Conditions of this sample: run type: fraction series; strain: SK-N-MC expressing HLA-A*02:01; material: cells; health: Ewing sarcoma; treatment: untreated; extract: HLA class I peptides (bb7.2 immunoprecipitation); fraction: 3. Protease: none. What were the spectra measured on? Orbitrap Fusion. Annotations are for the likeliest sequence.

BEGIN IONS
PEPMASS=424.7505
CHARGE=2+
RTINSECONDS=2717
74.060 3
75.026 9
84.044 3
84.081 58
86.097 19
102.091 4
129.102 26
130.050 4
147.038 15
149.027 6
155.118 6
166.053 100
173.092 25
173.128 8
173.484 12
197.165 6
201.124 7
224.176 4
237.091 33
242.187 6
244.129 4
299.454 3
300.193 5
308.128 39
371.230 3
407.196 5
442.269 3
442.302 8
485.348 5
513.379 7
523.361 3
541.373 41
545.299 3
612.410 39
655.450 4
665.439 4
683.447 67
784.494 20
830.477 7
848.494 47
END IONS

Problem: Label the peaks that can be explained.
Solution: 84.081 = immonium K-NH3, 86.097 = immonium L/I, 166.053 = y1+, 173.092 = y2-CH4SO+, 173.128 = LS-CO internal, 201.124 = LS internal, 224.176 = b2-H2O+, 237.091 = y2+, 242.187 = b2+, 244.129 = y3-CH4SO+, 300.193 = SLV internal, 308.128 = y3+, 371.230 = SLVA internal, 407.196 = y4+, 442.302 = b4+, 513.379 = a5+, 523.361 = b5-H2O+, 541.373 = b5+, 612.410 = b6+, 655.450 = a7+, 665.439 = b7-H2O+, 683.447 = b7+, 848.494 = precursor+

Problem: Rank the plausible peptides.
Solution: KLSLVAAM(ox)
Certainty: very high

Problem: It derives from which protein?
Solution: Endoplasmic reticulum chaperone BiP (HSPA5, P11021), residues 2 to 9.

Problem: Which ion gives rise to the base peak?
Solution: Peak m/z 166.053 -> y1+: the last residue (M), charge 1+.

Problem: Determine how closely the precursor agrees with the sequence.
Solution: Calculation gives m/z 424.7491, hence an error of +3.2 ppm.

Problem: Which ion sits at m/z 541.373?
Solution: The peak at m/z 541.373 is the ion b5+, which here means the first 5 residues (KLSLV), charge 1+.